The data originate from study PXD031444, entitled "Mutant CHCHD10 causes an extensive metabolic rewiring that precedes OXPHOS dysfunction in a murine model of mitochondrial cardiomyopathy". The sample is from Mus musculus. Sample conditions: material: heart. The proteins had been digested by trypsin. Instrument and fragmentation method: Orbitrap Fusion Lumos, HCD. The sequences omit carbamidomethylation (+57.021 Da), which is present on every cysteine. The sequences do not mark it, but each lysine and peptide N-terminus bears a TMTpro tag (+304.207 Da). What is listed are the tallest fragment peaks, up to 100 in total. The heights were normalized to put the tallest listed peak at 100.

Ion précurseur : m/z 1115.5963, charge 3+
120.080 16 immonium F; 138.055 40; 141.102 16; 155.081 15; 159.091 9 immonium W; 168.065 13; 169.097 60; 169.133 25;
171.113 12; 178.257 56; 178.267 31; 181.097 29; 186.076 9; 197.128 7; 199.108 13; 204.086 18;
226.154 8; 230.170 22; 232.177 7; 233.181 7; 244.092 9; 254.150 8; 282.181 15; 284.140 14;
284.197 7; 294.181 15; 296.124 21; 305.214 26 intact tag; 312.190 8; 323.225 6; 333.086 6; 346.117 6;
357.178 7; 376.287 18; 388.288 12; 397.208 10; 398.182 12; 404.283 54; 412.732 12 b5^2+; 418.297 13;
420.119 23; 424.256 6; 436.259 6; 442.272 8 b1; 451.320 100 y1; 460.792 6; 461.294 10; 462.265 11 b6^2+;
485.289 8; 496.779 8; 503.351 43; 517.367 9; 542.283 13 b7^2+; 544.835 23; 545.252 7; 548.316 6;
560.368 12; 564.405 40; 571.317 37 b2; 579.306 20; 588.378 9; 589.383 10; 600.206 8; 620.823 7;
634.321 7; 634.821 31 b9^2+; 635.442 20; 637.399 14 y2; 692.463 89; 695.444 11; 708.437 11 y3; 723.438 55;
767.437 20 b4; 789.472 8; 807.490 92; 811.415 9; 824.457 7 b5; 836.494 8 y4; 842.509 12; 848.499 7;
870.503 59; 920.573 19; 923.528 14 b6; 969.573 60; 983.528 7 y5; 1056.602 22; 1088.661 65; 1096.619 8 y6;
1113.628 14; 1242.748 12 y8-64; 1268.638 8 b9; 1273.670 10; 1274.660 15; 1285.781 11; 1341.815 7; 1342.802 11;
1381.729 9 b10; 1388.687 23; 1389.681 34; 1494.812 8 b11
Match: HEPVGVCGQIIPWNFPLLM(ox)QAWK
Probability correct: 90%
Mods: oxidation on M19 | Calculated monoisotopic mass: 3343.7859 Da | Precursor mass error: -5.6 ppm | Backbone bonds with an ion: 15 of 22 | Protein's organism: Mus musculus | Measured neutral mass: 3343.767 Da | Residues whose order the peaks leave open: P3-V4, G8-Q9, P12-L17